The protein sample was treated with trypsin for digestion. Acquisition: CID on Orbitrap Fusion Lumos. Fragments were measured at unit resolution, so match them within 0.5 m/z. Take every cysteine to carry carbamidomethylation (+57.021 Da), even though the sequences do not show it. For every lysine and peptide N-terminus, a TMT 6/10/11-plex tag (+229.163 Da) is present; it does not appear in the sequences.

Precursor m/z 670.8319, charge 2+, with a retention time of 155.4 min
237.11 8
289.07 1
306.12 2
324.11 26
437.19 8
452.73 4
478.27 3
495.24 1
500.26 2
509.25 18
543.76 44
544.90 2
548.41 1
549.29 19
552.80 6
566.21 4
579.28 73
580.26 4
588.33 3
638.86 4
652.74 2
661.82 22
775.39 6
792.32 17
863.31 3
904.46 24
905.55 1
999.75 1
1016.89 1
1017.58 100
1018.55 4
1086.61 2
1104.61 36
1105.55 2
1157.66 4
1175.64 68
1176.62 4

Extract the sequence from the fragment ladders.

Charge 2+ and m/z 670.8319 put the neutral mass of the precursor at 1339.649 Da.

y ions: C-terminus first, starting mass water plus a proton (19.018):
y2 237.11: +218.09 = a gap consistent with A + F, or A + M(+15.99), or M + S
y3 324.11: +87.00 = S
y4 437.19: +113.08 = L/I
y5 566.21: +129.02 = E
y7 792.32: +226.11 = a gap consistent with E + P, or L/I + L/I
y8 863.31: +70.99 = A
Intact peptide (MH+) less the final y ion: 477.35 = a gap consistent with F + T, or M(+15.99) + T, after taking off the terminal +229.16

b ladder from the N-terminus, baseline proton = 1.007:
b2 478.27: +477.26 = a gap consistent with F + T, or M(+15.99) + T, after taking off the terminal +229.16
b3 549.29: +71.02 = A
b5 775.39: +226.10 = a gap consistent with E + P, or L/I + L/I
b6 904.46: +129.07 = E
b7 1017.58: +113.12 = L/I
b8 1104.61: +87.03 = S
b9 1175.64: +71.03 = A
The last b ion falls 147.01 short of MH+ minus water, which corresponds to a gap consistent with F, or M(+15.99)

Putting the steps together: {477.26}A{226.10}ELSA{147.01}. This is not a full sequence. L = Leu or Ile.

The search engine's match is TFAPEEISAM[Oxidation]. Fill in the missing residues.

Gap 477.26 -> [TMT6plex]-TF (477.279)
Gap 226.10 -> PE (226.095)
Gap 147.01 -> M[Oxidation] (147.035)
Its calculated mass is 1339.653 Da, and the precursor gives 1339.649.

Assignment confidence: confident
Marked peaks: 237.11: y2, 306.12: y3-H2O, 324.11: y3, 437.19: y4, 478.27: b2, 549.29: b3, 566.21: y5, 661.82: precursor-H2O++, 775.39: b5, 792.32: y7, 863.31: y8, 904.46: b6, 905.55: b6 M+1, 1017.58: b7, 1018.55: b7 M+1, 1086.61: b8-H2O, 1104.61: b8, 1105.55: b8 M+1, 1157.66: b9-H2O, 1175.64: b9, 1176.62: b9 M+1